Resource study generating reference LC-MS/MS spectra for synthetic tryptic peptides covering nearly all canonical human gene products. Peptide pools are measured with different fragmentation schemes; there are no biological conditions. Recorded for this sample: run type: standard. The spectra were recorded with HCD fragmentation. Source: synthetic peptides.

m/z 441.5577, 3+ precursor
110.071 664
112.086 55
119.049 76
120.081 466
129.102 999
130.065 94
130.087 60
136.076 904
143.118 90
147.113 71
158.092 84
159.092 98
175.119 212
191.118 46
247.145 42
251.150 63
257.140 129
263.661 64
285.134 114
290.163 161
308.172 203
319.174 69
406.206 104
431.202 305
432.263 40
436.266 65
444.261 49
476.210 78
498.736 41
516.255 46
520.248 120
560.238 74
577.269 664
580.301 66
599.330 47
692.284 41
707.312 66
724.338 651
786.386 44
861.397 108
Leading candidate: YKGIHFGNSSGR - 99%
Mods: none
Molecular formula: C58H87N19O17
Monoisotopic mass: 1321.6527 Da
Cleavages seen: 9 of 11
Order not shown by the fragments: G3-I4, S10-G11
What each peak is:
175.119: y1
319.174: y3
406.206: y4
520.248: y5
577.269: y6
724.338: y7
861.397: y8
431.202: y8²⁺
516.255: y10²⁺
580.301: y11²⁺
599.330: b5
158.092: y1-NH3
560.238: y6-NH3
707.312: y7-NH3
444.261: b4-H2O
786.386: b7-NH3
251.150: internal IH
257.140: internal HF-CO
285.134: internal HF
308.172: internal GIH
436.266: internal KGIH
110.071: H immonium
112.086: R-NH3 immonium
120.081: F immonium
136.076: Y immonium